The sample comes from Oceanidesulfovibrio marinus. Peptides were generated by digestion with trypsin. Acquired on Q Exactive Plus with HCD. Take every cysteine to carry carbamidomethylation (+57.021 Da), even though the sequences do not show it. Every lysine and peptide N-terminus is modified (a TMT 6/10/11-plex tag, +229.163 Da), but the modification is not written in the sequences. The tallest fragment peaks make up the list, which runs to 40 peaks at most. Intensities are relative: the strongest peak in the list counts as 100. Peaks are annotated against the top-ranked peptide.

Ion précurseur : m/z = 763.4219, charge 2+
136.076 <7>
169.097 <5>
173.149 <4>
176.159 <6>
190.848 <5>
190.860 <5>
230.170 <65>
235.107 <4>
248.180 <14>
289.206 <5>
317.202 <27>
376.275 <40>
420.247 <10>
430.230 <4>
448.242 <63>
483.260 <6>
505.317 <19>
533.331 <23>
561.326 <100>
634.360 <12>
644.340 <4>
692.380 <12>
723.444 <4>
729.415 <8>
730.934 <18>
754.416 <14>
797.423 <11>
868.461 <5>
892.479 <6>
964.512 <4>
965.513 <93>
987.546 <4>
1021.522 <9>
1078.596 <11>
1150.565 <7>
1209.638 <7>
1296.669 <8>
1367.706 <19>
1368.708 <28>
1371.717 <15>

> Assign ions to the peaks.
y1 +K (376.275), y2 +E (505.317), y3 +E (634.360), y4 +Y (797.423), y5 +A (868.461), y6 +P (965.513), y6++ (483.260), y7 +L (1078.596), y8 +M (1209.638), b1 +S (317.202), b2 +M (448.242), b3 +L (561.326), b5 +PA (729.415), b6 +Y (892.479), b7 +E (1021.522), b8 +E (1150.565), b2-H2O (430.230), a1 (289.206), a2 (420.247), a3 (533.331), parent-H2O++ (754.416), internal PA (169.097), internal AY (235.107), imm. Y (136.076), tag ion (230.170)

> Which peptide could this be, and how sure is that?
SMLPAYEEK
Conf.: secure
Other contenders: -

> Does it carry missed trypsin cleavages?
Zero missed sites.